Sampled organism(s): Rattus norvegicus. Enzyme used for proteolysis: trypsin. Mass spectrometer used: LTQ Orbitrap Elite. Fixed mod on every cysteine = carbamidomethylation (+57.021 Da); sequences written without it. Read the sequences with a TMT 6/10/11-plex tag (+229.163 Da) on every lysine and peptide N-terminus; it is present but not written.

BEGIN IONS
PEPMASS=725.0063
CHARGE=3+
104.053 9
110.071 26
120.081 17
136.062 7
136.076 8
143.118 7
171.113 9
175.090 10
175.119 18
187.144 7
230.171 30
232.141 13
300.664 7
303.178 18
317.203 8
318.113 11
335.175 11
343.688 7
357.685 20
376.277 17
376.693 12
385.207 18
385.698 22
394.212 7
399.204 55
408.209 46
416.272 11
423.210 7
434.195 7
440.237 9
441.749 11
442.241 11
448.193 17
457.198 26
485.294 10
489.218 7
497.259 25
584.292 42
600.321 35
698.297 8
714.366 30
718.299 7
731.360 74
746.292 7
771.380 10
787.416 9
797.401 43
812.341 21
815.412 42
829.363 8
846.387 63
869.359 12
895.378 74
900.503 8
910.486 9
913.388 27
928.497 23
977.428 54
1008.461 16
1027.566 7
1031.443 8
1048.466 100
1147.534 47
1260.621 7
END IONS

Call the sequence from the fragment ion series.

Neutral precursor mass: 2171.997 Da, from m/z 725.0063 at charge 3+.

Reading the y ions from the C-terminus, with water plus a proton (19.018) as the start:
y1 175.119: +156.101 = R
y2 232.141: +57.022 = G
y3 303.178: +71.037 = A
y4 440.237: +137.059 = H
y5 497.259: +57.022 = G
y6 584.292: +87.033 = S
y7 731.360: +147.068 = F
y8 846.387: +115.027 = D
y9 977.428: +131.041 = M
y10 1048.466: +71.038 = A
y11 1147.534: +99.068 = V
y12 1260.621: +113.087 = L/I
Whole peptide (MH+) minus the last y ion: 912.38 = a gap (residues unknown)

b ions, from the N-terminus, starting at a proton (1.007):
b1 317.203: +316.196 = S with the terminal +229.16
b2 416.272: +99.069 = V
b 698.297: +282.025 = a gap (residues unknown)
b 812.341: +114.044 = N
b 913.388: +101.047 = T

Result: SV[282.025]NTLVAMDFSGHAGR, incomplete where a mass is shown. Leu and Ile weigh the same, so both are written L.

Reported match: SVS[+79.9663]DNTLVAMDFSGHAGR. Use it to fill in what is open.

282.025 = S[+79.9663]D (calculated 282.025)
Calculated mass 2171.987 Da; observed 2171.997 Da.

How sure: 98%
Explained peaks: imm M = 104.053, imm H = 110.071, imm F = 120.081, int VA-CO = 143.118, int VA = 171.113, y(1) = 175.119, intact tag = 230.171, y(2) = 232.141, y(3) = 303.178, b(1) = 317.203, int AMD = 318.113, b(2) = 416.272, y(4)-NH3 = 423.210, y(4) = 440.237, b(3)-H3PO4 = 485.294, y(9) 2+ = 489.218, y(5) = 497.259, y(6) = 584.292, b(4)-H3PO4 = 600.321, b(4) = 698.297, b(5)-H3PO4 = 714.366, y(7) = 731.360, b(5) = 812.341, b(6)-H3PO4 = 815.412, y(8)-NH3 = 829.363, y(8) = 846.387, b(6)-H2O = 895.378, b(6) = 913.388, b(7)-H3PO4 = 928.497, y(9) = 977.428, b(7)-H2O = 1008.461, b(8)-H3PO4 = 1027.566, y(10)-NH3 = 1031.443, y(10) = 1048.466, y(11) = 1147.534, y(12) = 1260.621